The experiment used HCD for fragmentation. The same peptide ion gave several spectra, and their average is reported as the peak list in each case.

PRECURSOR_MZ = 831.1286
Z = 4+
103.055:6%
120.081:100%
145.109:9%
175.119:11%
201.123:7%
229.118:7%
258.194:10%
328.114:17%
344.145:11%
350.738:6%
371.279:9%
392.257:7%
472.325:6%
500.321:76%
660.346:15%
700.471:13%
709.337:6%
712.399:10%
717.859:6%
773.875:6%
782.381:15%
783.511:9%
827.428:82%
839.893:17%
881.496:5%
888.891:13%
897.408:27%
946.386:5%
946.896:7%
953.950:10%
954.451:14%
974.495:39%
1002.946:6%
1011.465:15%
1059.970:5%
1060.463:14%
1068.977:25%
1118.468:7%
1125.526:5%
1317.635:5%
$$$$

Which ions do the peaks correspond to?
175.119 is y1, 700.471 is y4, 350.738 is y4^2, 881.496 is y5, 709.337 is y9^2, 888.891 is y12^2, 946.386 is y13^2, 1002.946 is y14^2, 1060.463 is y15^2, 258.194 is b1, 371.279 is b2, 500.321 is b3, 712.399 is b5, 827.428 is b6, 974.495 is b7, 1317.635 is b10, 783.511 is y5-98, 392.257 is y5-98^2, 660.346 is y9-98^2, 717.859 is y10-98^2, 782.381 is y11-98^2, 839.893 is y12-98^2, 897.408 is y13-98^2, 953.950 is y14-98^2, 1011.465 is y15-98^2, 1068.977 is y16-98^2, 472.325 is a3, 201.123 is internal LD-28, 229.118 is internal LD, 328.114 is internal PDD, 344.145 is internal LDD, 120.081 is immonium F, 145.109 is intact tag, 946.896 is y13^2 13C, 954.451 is y14-98^2 13C

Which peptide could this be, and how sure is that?
- [iTRAQ4plex]-IIEPDDFLDDLDDEDYEEDT[Phospho]PK[iTRAQ4plex]RR, 99%

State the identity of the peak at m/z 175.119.
The ion y1 gives the peak at m/z 175.119; it corresponds to the last residue (R), charge 1+.